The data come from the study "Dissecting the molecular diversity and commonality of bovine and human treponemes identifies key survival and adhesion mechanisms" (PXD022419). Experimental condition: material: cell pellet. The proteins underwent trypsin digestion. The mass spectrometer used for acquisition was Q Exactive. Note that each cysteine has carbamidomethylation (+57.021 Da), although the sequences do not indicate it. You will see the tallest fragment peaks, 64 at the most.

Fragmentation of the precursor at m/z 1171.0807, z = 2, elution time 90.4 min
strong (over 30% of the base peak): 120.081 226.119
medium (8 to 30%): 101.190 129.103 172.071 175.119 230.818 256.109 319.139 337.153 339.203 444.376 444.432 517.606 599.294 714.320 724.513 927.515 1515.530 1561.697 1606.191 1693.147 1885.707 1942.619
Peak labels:
175.119	y1+ +R
599.294	y4+ +FYN
714.320	y5+ +D
172.071	b2+ +NG
319.139	b3+ +F
339.203	int. PQL
120.081	imm(F)
ID: NGFEPQLIETALNSLDFYNR
Probability correct: 90%
Other possibilities: none
PTMs: none
Molecular formula: C105H157N27O34
Calculated mass: 2340.1386 Da
Error: +3.5 ppm
Matched intensity: 32%
Bond coverage: 5 of 19
Protein: Peptidase M16C associated domain-containing protein (HMPREF9195_02076, A0AA87TE74)
Protein positions: 371-390
Observed mass: 2340.147 Da
Stretches of unproven order: N1-G2, E4-L15, F17-N19